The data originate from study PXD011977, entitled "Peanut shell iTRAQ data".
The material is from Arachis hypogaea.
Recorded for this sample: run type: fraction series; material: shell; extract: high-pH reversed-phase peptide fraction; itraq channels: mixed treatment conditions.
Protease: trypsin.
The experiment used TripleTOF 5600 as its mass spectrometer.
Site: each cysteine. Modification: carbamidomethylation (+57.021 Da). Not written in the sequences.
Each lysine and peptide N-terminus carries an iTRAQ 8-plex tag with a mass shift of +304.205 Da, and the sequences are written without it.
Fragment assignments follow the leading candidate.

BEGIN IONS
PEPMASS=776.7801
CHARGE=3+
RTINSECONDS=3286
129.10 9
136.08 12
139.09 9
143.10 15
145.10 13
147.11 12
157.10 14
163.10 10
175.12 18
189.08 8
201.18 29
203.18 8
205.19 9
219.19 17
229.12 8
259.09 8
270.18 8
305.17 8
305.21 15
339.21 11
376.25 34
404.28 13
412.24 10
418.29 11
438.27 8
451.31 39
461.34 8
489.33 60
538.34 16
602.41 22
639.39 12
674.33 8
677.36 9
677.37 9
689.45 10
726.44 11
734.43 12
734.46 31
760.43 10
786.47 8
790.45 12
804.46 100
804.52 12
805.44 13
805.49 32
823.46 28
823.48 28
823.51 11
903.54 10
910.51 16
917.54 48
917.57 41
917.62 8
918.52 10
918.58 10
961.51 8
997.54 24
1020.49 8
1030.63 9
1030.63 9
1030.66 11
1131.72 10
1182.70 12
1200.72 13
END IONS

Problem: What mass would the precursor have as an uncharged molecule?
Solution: 2327.318 Da, found by subtracting 1.00728 from the m/z and multiplying the difference by 3.

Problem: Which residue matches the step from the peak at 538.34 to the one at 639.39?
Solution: The step is 101.05; threonine (T) has residue mass 101.05 and matches it.

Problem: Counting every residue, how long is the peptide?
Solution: 17 amino acid residues.

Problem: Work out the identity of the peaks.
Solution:
451.31: y1 +K
538.34: y2 +S
639.39: y3 +T
726.44: y4 +S
823.48: y5 +P
412.24: y5²⁺
910.51: y6 +S
997.54: y7 +S
376.25: b1 +A
489.33: b2 +I
602.41: b3 +I
689.45: b4 +S
804.46: b5 +D
917.57: b6 +L
1030.63: b7 +I
1131.72: b8 +T
805.49: y5-H2O
786.47: b5-H2O
1200.72: b9-H2O
461.34: a2
189.08: internal TS
229.12: internal DL
305.21: intact tag

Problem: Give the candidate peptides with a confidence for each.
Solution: AIISDLITSLSSPSTSK, 0.99